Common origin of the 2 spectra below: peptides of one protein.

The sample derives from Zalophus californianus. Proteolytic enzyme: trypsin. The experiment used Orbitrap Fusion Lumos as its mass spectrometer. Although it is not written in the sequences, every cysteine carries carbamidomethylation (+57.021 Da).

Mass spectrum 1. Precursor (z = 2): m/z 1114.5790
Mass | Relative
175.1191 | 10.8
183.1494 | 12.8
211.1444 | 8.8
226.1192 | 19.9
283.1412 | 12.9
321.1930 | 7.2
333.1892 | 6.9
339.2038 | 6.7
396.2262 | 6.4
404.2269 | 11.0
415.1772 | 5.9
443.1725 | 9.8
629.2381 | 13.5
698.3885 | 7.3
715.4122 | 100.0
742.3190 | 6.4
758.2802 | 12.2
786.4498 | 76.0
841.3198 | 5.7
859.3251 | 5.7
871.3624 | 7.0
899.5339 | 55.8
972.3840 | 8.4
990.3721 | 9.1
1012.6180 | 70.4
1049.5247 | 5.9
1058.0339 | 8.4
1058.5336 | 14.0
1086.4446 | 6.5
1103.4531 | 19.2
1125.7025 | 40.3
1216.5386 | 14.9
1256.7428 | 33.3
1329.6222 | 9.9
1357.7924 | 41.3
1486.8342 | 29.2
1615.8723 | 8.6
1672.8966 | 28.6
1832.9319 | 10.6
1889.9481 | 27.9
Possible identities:
1. LPQGCGEQ(deam)TMILLAPTLAASR - secure
Labelled peaks:
m/z 715.4122: y7
m/z 786.4498: y8
m/z 1012.6180: y10
m/z 899.5339: y9
m/z 1357.7924: y13
m/z 1125.7025: y11
m/z 1256.7428: y12
m/z 1486.8342: y14
m/z 1672.8966: y16
m/z 1889.9481: y18
m/z 226.1192: PQ internal
m/z 1103.4531: b10
m/z 1216.5386: b11
m/z 1058.5336: y20++ 13C
m/z 629.2381: PQGCGE internal
m/z 283.1412: PQG internal
m/z 183.1494: a2
m/z 404.2269: y4
m/z 175.1191: y1
m/z 1832.9319: y17
m/z 1329.6222: b12
m/z 443.1725: PQGC internal
m/z 211.1444: b2
m/z 1615.8723: y15
m/z 1058.0339: y20++
m/z 698.3885: y7-NH3
m/z 321.1930: b3-H2O
m/z 871.3624: b8
m/z 333.1892: y3
m/z 339.2038: b3
m/z 396.2262: b4
m/z 742.3190: b7
m/z 1049.5247: y20-NH3++

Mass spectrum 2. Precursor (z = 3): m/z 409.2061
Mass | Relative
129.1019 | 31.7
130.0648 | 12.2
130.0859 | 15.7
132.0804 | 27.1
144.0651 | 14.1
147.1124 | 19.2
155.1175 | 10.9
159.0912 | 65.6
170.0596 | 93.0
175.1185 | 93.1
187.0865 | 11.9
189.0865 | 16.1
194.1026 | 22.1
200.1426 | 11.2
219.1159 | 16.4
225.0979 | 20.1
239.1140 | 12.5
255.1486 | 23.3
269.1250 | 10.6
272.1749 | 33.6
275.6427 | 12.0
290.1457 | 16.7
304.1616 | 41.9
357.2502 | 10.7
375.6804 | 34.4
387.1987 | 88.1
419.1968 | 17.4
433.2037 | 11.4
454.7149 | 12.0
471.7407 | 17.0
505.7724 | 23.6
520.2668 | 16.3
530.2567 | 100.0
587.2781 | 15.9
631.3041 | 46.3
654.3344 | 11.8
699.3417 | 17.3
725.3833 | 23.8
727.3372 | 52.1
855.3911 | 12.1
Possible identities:
1. WIASHTPEER - secure
Labelled peaks:
m/z 530.2567: y4
m/z 175.1185: y1
m/z 159.0912: immonium W
m/z 631.3041: y5
m/z 304.1616: y2
m/z 375.6804: y6-H2O++
m/z 272.1749: a2
m/z 225.0979: SH internal
m/z 419.1968: y7-H2O++
m/z 520.2668: y9++
m/z 239.1140: HT internal
m/z 855.3911: y7
m/z 454.7149: y8-H2O++
m/z 433.2037: y3

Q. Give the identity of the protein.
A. Complement C4-B-like (LOC113927201, A0A6J2DQU4).